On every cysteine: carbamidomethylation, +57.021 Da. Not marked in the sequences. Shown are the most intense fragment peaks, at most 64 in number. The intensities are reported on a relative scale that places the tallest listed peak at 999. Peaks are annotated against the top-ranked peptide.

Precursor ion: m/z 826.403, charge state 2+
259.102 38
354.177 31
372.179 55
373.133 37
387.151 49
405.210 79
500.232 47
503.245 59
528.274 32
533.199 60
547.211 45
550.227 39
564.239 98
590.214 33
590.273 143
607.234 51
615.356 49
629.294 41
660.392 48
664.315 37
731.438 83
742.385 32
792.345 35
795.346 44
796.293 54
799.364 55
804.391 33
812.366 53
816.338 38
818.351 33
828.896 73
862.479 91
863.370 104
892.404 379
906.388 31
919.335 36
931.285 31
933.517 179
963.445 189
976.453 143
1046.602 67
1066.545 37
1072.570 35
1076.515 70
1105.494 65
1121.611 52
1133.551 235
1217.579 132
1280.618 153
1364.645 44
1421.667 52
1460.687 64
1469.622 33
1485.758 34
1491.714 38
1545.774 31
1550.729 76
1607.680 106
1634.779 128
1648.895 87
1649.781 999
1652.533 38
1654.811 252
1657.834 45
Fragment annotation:
892.404 y8+
1133.551 y11+
963.445 y9+
1280.618 y12+
405.210 internal SIFG
1076.515 y10+
795.346 y7+
259.102 b3+
664.315 y6+
742.385 b8-H2O+
354.177 b4-H2O+
Proposed peptide: GNSIFGLAPMVSDTDK
How sure: near certain
Alternative assignments: none
Modified residues: none
Explained intensity: 23%
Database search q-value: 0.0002
Precursor neutral mass: 1650.791 Da
Order not shown by the fragments: G1-S3, V11-K16

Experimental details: The sample was obtained from Mus musculus. Sample details: material: sperm from caudal epididymis; time: 8 weeks old; multiplexed genotypes: Tmem232 knockout and wild type. The peptides result from digestion with trypsin. The experiment used timsTOF Pro as its mass spectrometer. The peak lists were processed by MaxQuant, which moves fragments of known charge to their 1+ m/z.